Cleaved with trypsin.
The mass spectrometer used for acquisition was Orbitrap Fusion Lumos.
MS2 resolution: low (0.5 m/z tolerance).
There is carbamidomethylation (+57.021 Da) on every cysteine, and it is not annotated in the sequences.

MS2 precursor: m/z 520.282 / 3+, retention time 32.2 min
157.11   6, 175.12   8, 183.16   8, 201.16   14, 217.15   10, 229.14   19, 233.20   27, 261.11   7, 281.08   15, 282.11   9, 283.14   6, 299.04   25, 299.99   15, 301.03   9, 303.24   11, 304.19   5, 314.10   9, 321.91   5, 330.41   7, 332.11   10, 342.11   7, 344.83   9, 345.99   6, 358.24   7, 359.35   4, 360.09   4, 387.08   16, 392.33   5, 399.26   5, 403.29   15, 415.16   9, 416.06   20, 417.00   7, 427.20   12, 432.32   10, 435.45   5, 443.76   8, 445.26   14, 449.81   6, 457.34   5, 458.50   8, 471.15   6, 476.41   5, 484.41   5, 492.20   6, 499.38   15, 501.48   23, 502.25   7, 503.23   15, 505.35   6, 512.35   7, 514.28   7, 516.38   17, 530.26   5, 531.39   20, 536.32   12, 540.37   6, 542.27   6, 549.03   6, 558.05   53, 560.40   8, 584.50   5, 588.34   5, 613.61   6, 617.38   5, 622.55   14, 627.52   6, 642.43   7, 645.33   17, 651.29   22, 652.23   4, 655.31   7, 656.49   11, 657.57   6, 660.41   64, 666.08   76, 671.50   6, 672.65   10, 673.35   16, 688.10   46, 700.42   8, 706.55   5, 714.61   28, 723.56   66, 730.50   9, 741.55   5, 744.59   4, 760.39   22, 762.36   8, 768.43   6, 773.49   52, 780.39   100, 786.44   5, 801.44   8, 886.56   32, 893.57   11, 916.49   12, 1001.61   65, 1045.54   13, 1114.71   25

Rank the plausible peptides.
LDSEIDLIEVEKR - 99%

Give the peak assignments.
157.11 → y1-H2O+
175.12 → y1+
201.16 → a2+
229.14 → b2+
303.24 → y2+
427.20 → b4-H2O+
432.32 → y3+
443.76 → y7++
445.26 → b4+
501.48 → y8++
531.39 → y4+
540.37 → b5-H2O+
558.05 → y9++
622.55 → y10++
642.43 → y5-H2O+
655.31 → b6-H2O+
660.41 → y5+
666.08 → y11++
673.35 → b6+
723.56 → y12++
768.43 → b7-H2O+
773.49 → y6+
786.44 → b7+
886.56 → y7+
1001.61 → y8+
1114.71 → y9+

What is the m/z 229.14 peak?
That's b2+ at m/z 229.14, in other words the first 2 residues (LD), charge 1+.

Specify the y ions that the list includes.
y1, y2, y3, y4, y5, y6, y7, y8, y9, y10, y11 and y12.

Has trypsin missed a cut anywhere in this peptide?
Uncut after K12; total 1.